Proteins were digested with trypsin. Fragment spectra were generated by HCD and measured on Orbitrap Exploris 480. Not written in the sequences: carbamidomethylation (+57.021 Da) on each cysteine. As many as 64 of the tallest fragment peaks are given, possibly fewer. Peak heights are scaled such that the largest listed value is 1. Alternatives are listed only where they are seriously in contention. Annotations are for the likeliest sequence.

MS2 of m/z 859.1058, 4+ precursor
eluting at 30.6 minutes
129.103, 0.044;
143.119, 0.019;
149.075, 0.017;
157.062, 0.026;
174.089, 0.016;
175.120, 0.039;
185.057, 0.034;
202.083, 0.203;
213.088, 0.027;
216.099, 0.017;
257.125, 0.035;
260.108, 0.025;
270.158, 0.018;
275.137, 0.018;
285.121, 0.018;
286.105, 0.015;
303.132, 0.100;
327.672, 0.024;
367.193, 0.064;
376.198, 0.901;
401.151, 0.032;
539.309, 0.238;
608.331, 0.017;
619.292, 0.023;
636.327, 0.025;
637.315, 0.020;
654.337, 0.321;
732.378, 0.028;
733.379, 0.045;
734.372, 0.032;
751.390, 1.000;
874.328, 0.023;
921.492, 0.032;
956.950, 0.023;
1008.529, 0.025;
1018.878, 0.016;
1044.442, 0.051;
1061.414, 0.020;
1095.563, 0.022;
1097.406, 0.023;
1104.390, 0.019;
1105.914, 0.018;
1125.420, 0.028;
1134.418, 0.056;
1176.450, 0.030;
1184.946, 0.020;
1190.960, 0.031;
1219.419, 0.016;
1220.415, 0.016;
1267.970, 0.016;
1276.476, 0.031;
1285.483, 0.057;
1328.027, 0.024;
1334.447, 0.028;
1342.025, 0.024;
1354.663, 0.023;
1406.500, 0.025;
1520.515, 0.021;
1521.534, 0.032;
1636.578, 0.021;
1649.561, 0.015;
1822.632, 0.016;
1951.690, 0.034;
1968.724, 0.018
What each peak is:
175.120  y1 +R
539.309  y5
270.158  y5^2
654.337  y6 +N[Deamidated]
327.672  y6^2
751.390  y7 +P
376.198  y7^2
921.492  y9 +GI
1008.529  y10 +S
1095.563  y11 +S
1354.663  y13 +MQ
956.950  y18^2
1044.442  y29^3
202.083  b2 +SN
303.132  b3 +T
1176.450  b11
1406.500  b13 +DD
1521.534  b14 +D
1636.578  b15 +D
1822.632  b17 +AD
1951.690  b18 +E
1105.914  b20^2 +KM
1285.483  b24^2
1342.025  b25^2 +I
637.315  y6-17
185.057  b2-17
285.121  b3-18
286.105  b3-17
1097.406  b20-17^2
1276.476  b24-18^2
174.089  a2
275.137  a3
213.088  PN[Deamidated] internal
216.099  NT internal
260.108  MQ internal
401.151  PMGD internal
Candidates:
#1 SNTPMGDKDDDDDDDADEKMQSSGIPN[Deamidated]GGHIR: 99%
Modified residues: deamidation on N27 | Formula: C134H209N41O61S2 | Precursor mass error: -0.4 ppm | Share of listed intensity explained: 83%